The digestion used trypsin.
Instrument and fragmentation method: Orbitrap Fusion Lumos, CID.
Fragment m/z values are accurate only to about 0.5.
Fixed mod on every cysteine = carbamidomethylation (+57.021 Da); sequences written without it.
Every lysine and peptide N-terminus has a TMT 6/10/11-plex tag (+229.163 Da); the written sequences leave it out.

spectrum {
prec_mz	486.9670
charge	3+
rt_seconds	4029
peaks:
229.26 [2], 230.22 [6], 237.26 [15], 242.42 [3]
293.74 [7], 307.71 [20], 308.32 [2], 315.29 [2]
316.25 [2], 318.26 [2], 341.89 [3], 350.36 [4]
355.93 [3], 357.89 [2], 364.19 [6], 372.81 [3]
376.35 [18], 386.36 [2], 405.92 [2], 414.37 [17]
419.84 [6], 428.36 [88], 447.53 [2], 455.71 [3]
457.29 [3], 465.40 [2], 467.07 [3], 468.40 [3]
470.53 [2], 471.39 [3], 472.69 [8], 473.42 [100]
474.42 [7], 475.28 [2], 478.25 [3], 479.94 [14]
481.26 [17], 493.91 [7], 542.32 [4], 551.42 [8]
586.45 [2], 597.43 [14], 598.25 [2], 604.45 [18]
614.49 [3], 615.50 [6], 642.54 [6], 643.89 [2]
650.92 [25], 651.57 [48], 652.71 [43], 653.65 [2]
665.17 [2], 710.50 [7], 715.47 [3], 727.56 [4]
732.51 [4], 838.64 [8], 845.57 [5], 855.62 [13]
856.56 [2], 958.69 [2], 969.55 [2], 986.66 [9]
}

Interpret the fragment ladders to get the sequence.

Precursor m/z 486.9670, charge 3+, neutral mass 1457.879 Da.

y series, read from the C-terminus, starting from water plus a proton (19.018):
y1 376.35: +357.33 = K(+229.16)
y2 473.42: +97.07 = P
y3 604.45: +131.03 = M
y4 732.51: +128.06 = Q
y5 845.57: +113.06 = L/I
Taking the last y ion from MH+ leaves 613.32 = a gap, left open

b series | from N-terminus | start H+ (1.007):
b1 386.36: +385.35 = R with the terminal +229.16
b3 614.49: +228.13 = maybe D + L/I, or E + V, or M + P, or N + N; order not shown
b4 727.56: +113.07 = L/I
b5 855.62: +128.06 = Q
b6 986.66: +131.04 = M
Going from the last b ion to the whole peptide (MH+ minus water): 454.22 = maybe K(+229.16) + P; order not shown

These steps get as far as R(228.13 Da)LQMPK, leaving the gaps open. Each L may be isoleucine.

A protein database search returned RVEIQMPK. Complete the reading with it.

228.13 Da is VE, whose residues add up to 228.111.
Whole peptide: calculated 1457.879 Da, measured 1457.879.

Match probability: 0.99
Fragment assignments: y2 = 473.42; b5^2+ = 428.36; b3^2+ = 307.71; y1 = 376.35; y3 = 604.45; p-H2O^3+ = 481.26; y2^2+ = 237.26; b3-NH3 = 597.43; b5 = 855.62; b6 = 986.66; b6^2+ = 493.91; b4-NH3 = 710.50; y2 13C = 474.42; y5 = 845.57; b4 = 727.56; b7^2+ = 542.32; y4 = 732.51; b3 = 614.49; b2-NH3 = 468.40; y4-NH3 = 715.47; b1 = 386.36; b3-NH3 13C = 598.25; b5 13C = 856.56